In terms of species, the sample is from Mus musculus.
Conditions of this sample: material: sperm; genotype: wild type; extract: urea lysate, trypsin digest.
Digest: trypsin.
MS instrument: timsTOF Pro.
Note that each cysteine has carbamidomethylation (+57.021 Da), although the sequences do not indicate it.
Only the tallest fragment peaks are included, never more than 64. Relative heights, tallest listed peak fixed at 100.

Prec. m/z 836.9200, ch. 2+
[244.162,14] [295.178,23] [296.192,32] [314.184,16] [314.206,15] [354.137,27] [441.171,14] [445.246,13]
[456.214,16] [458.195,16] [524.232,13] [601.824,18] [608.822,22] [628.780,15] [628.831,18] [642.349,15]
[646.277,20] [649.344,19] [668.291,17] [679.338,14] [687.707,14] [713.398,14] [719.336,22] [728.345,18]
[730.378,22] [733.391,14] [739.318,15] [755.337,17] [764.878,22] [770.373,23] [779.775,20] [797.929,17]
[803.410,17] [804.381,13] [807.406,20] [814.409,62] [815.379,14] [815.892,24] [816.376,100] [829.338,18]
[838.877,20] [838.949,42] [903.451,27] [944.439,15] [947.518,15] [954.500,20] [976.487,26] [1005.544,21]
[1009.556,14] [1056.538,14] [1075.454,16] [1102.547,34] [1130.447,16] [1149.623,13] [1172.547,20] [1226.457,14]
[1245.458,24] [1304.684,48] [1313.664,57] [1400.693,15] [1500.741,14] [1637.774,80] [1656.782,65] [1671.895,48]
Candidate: not identified
Neutral mass: 1671.825 Da